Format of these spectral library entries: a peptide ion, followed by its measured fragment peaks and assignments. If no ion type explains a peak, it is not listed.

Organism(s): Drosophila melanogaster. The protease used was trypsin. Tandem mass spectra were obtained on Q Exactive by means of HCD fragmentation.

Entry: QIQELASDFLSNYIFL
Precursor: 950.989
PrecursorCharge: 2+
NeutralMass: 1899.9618
msms:
  - [101.071, 101, "a1"]
  - [120.081, 999, "immonium F"]
  - [136.076, 515, "immonium Y"]
  - [201.124, 46, "int LS"]
  - [202.082, 139, "int SN"]
  - [214.155, 151, "a2"]
  - [225.123, 47, "b2-NH3"]
  - [242.150, 104, "b2"]
  - [250.119, 66, "int NY-CO"]
  - [258.108, 109, "int QE"]
  - [261.160, 97, "y2-H2O"]
  - [278.113, 49, "int NY"]
  - [279.170, 347, "y2"]
  - [350.133, 38, "int SDF"]
  - [352.198, 37, "b3-H2O"]
  - [353.182, 163, "b3-NH3"]
  - [365.145, 140, "int SNY"]
  - [370.209, 55, "b3"]
  - [371.191, 80, "int IQE"]
  - [391.198, 43, "int NYI"]
  - [478.232, 44, "int LSNY"]
  - [481.240, 62, "b4-H2O"]
  - [482.225, 172, "b4-NH3"]
  - [499.252, 100, "b4"]
  - [594.327, 40, "b5-H2O"]
  - [595.310, 95, "b5-NH3"]
  - [612.335, 82, "b5"]
  - [666.348, 94, "b6-NH3"]
  - [683.374, 93, "b6"]
  - [867.422, 77, "b8-H2O"]
  - [885.430, 171, "b8"]
  - [1014.484, 68, "b9-H2O"]
  - [1032.500, 158, "b9"]
Certainty: 99%

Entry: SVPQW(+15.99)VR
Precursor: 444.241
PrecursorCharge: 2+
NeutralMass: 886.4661
msms:
  - [158.092, 38, "y1-NH3"]
  - [159.113, 999, "a2"]
  - [175.119, 306, "y1"]
  - [187.108, 135, "b2"]
  - [274.186, 61, "y2"]
  - [342.677, 69, "y5-NH3^2"]
  - [351.190, 219, "y5^2"]
  - [428.194, 53, "int PQW(+15.99)"]
  - [458.251, 329, "y3-H2O"]
  - [476.262, 179, "y3"]
  - [586.311, 100, "y4-H2O"]
  - [604.320, 281, "y4"]
  - [701.372, 606, "y5"]
Certainty: 90%